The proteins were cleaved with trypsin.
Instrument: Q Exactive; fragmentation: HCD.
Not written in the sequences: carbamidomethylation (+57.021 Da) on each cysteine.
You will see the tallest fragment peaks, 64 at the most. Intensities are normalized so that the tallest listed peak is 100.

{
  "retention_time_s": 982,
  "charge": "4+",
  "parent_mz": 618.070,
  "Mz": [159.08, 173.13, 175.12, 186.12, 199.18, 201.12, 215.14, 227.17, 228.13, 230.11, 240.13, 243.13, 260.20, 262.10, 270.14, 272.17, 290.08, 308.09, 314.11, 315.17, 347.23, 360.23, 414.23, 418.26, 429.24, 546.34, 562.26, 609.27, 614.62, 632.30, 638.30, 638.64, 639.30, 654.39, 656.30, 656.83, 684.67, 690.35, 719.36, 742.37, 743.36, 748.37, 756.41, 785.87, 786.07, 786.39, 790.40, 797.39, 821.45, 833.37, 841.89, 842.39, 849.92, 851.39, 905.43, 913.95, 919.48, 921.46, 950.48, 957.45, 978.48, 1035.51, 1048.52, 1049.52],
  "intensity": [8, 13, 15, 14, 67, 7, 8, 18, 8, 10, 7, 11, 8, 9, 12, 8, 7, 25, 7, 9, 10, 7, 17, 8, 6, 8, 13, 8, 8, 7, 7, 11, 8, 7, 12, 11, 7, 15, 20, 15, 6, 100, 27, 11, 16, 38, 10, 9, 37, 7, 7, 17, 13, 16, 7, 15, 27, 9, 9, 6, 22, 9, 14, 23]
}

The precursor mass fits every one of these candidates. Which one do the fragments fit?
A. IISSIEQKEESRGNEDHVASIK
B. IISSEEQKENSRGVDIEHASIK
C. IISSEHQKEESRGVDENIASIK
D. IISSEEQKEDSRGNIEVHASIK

A, IISSIEQKEESRGNEDHVASIK. b and y ions with a match: 15 for A, 9 for B, 9 for C and 10 for D.

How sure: high, 99%
Fragment matches: 260.20 is y2; 347.23 is y3; 418.26 is y4; 654.39 is y6; 656.83 is y12++; 785.87 is y14++; 849.92 is y15++; 913.95 is y16++; 978.48 is y17++; 690.35 is y18+++; 719.36 is y19+++; 748.37 is y20+++; 786.07 is y21+++; 227.17 is b2; 684.67 is b18+++; 201.12 is y4-NH3++; 905.43 is y16-NH3++; 199.18 is a2; 159.08 is int(AS); 215.14 is int(IE-CO); 243.13 is int(IE)